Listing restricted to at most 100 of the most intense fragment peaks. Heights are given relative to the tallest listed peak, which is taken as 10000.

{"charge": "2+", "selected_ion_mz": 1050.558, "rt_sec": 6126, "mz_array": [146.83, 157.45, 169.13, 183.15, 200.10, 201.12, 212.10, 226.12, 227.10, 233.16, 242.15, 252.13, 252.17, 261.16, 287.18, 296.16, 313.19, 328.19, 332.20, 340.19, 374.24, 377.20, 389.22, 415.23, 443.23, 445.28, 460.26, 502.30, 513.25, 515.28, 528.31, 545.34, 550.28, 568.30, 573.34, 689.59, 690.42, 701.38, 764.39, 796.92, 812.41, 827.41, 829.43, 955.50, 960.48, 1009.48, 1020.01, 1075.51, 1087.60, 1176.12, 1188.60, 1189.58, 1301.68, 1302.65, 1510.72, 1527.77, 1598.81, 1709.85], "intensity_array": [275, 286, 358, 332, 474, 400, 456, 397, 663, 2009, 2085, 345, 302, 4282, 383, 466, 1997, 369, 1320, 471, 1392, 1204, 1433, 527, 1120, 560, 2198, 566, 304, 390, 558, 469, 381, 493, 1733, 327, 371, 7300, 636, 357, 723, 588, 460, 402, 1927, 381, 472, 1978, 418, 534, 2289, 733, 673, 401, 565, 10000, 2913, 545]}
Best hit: LFLQAPEILDMQPNITEK
Reliability: very high, 99%
Calculated monoisotopic mass: 2099.0973 Da
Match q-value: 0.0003
Protein: Kinase, NEK (GL50803_0011390, A8BH18)
Location: 191-208
Measured neutral mass: 2099.101 Da
Fragment assignments: 377.20 y3 +TEK; 701.38 y6 +PNI; 829.43 y7 +Q; 960.48 y8 +M; 1075.51 y9 +D; 1188.60 y10 +L; 1301.68 y11 +I; 1527.77 y13 +PE; 764.39 y13^2+; 1598.81 y14 +A; 261.16 b2 +LF; 374.24 b3 +L; 502.30 b4 +Q; 573.34 b5 +A; 812.41 y7-NH3; 1709.85 y15-NH3; 233.16 a2; 545.34 a5; 200.10 int(QA); 212.10 int(PN); 226.12 int(QP); 227.10 int(PE); 242.15 int(LQ); 313.19 int(LQA); 340.19 int(PEI); 389.22 int(FLQ); 460.26 int(FLQA); 568.30 int(PEILD)

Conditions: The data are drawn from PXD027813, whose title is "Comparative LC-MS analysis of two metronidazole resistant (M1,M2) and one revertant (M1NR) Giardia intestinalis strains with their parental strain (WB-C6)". The biological material was derived from Giardia lamblia ATCC 50803. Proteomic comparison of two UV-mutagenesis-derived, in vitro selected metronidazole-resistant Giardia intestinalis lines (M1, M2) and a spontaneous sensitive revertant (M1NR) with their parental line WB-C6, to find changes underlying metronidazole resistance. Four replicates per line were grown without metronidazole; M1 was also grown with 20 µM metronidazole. Sample details: material: trophozoite cells; medium: TYI-S-33; strain: WB-C6; genotype: parental, metronidazole sensitive. Proteolysis: trypsin. MS/MS on Q Exactive Plus, fragmentation by HCD.